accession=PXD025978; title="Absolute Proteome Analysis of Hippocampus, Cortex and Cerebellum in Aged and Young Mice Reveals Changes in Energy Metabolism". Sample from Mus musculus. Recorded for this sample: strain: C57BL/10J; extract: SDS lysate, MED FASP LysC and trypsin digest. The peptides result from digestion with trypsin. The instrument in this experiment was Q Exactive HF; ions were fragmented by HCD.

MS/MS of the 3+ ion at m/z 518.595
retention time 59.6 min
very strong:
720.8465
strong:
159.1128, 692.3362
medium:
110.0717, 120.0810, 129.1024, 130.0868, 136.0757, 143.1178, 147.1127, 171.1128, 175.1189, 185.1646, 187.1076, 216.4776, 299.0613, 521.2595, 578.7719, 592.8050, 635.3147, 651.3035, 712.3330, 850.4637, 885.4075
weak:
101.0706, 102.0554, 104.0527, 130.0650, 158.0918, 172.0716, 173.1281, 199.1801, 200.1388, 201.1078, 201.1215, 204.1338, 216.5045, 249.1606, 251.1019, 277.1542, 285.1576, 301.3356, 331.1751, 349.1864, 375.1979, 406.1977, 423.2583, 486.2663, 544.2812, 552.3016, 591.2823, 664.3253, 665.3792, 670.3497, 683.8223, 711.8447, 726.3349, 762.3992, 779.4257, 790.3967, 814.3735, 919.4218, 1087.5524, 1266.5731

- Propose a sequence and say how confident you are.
  IGNLDRAYEFAER, probability 0.99

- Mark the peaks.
  immonium E = 102.0554, immonium F = 120.0810, immonium Y = 136.0757, a2 = 143.1178, y1-NH3 = 158.0918, b2 = 171.1128, int GN = 172.0716, y1 = 175.1189, b3 = 285.1576, y3 = 375.1979, y8++ = 521.2595, y9++ = 578.7719, y10++ = 635.3147, y5 = 651.3035, y11-NH3++ = 683.8223, y11++ = 692.3362, y12-H2O++ = 711.8447, y12-NH3++ = 712.3330, y12++ = 720.8465, y6 = 814.3735, y7 = 885.4075